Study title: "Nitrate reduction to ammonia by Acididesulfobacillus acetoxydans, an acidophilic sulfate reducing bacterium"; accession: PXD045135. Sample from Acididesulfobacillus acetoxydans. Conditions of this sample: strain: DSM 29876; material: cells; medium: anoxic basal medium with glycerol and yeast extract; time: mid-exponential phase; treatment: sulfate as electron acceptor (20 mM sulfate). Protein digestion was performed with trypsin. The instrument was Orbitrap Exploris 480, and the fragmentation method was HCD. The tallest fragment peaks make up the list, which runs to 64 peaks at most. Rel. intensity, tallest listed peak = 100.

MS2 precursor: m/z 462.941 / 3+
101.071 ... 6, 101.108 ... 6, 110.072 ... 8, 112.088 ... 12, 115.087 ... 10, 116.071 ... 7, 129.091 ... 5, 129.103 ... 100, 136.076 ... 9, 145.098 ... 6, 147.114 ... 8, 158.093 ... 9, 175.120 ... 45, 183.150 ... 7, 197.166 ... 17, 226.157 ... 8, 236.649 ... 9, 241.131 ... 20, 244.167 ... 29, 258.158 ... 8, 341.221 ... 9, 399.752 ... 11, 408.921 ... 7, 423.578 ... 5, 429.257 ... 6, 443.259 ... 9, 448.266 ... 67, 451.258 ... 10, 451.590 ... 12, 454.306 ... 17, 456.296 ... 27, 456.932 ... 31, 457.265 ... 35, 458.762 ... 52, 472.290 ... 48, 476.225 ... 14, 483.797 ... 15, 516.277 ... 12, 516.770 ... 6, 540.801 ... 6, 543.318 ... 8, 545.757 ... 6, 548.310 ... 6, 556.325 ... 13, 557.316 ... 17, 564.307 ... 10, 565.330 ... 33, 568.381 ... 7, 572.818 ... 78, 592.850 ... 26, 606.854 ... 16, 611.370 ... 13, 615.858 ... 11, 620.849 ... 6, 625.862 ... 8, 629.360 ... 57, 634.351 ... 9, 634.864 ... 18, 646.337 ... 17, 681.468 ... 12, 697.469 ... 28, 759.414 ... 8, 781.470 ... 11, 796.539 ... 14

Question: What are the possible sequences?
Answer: TRW(diox)LGIRPTVR
Estimated confidence: fairly confident

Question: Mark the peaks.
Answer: y1 175.120, y4 472.290, y4++ 236.649, y7++ 399.752, y8++ 456.296, y9++ 565.330, y10+++ 429.257, b2 258.158, b3 476.225, b5 646.337, b6 759.414, b9++ 557.316, b10++ 606.854, y1-NH3 158.093, y5-NH3 611.370, y7-NH3 781.470, y9-H2O++ 556.325, y10-NH3++ 634.864, b2-NH3 241.131, b9-H2O++ 548.310, precursor-H2O+++ 456.932, precursor-NH3+++ 457.265, immonium R-NH3 112.088